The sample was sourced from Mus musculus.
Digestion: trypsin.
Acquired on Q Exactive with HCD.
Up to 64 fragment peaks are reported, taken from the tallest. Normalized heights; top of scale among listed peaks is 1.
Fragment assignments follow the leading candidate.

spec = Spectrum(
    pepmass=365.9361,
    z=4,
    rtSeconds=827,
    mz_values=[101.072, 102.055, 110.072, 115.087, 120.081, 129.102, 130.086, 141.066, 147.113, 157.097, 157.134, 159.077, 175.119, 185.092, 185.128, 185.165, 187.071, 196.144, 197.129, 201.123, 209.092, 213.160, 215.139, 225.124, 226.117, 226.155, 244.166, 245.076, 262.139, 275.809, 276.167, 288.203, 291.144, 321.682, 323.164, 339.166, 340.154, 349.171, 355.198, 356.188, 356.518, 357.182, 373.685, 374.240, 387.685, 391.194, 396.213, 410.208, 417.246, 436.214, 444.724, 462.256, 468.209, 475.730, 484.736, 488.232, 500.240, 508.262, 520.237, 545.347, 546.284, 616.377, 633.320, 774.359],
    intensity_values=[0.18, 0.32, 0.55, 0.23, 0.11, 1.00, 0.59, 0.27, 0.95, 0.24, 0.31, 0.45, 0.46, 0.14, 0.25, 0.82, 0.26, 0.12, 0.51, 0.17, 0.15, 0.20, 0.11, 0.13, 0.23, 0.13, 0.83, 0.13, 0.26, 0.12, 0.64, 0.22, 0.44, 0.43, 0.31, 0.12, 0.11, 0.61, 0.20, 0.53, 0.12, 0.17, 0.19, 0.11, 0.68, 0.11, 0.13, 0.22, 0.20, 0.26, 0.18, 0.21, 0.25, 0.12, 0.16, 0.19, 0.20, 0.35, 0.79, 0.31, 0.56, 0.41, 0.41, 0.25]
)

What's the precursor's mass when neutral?
1459.715 Da, found by subtracting 1.00728 from the m/z and multiplying the difference by 4.

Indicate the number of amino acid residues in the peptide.
A total of 12 residues.

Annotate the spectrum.
| m/z | ion |
|---|---|
| 147.113 | y1 +K |
| 262.139 | y2 +D |
| 349.171 | y3 +S |
| 462.256 | y4 +L |
| 508.262 | b4 |
| 323.164 | b5^2 +H |
| 774.359 | b6 +E |
| 387.685 | b6^2 |
| 436.214 | b7^2 +P |
| 291.144 | b7^3 |
| 500.240 | b8^2 +Q |
| 129.102 | y1-H2O |
| 130.086 | y1-NH3 |
| 101.072 | immonium Q |
| 102.055 | immonium E |
| 110.072 | immonium H |

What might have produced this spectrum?
DRVHHEPQLSDK (high, 99%)